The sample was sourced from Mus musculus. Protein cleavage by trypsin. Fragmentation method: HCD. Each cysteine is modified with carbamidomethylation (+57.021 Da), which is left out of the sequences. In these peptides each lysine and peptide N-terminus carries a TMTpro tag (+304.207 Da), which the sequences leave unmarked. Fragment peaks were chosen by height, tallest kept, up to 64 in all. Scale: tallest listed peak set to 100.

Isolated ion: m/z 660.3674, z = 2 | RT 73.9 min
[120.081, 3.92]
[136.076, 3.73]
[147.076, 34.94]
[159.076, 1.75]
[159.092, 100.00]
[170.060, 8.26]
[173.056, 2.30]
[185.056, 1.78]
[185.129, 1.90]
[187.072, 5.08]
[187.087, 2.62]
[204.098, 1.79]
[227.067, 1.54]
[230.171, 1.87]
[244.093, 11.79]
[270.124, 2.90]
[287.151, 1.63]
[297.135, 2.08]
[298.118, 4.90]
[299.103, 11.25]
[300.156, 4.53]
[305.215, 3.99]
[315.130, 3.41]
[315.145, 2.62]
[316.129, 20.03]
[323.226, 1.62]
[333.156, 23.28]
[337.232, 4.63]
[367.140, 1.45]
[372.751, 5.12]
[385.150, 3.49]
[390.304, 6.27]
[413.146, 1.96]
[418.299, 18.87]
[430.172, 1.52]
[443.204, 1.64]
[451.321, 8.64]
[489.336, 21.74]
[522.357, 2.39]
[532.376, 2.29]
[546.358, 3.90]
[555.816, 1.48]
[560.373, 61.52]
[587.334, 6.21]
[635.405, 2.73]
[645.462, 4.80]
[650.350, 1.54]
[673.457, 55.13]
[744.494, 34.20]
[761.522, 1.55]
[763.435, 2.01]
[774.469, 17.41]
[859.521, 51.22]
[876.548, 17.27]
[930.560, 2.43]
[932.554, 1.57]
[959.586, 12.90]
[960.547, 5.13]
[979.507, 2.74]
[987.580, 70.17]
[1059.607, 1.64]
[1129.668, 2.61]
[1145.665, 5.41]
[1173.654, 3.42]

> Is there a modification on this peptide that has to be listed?
No modification to report.

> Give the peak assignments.
147.08: y1
159.08: internal AD-CO
159.09: Imm-W
185.13: internal AL
187.07: internal AD
244.09: internal DQ
300.16: internal LAD
305.22: tag ion
315.13: internal ADQ
315.15: y2-H2O
316.13: y2-NH3
333.16: y2
390.30: a1
418.30: b1
430.17: internal DQW
443.20: y3-H2O
489.34: b2
532.38: a3
560.37: b3
645.46: a4
673.46: b4
744.49: b5
859.52: b6
959.59: a7
987.58: b7
1145.67: a8
1173.65: b8

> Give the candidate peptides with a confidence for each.
LAALADQWQ
Confidence: 0.99

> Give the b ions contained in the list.
b1, b2, b3, b4, b5, b6, b7 and b8.

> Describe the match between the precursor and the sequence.
The calculated m/z equals 660.3676; accordingly, the error equals -0.3 ppm.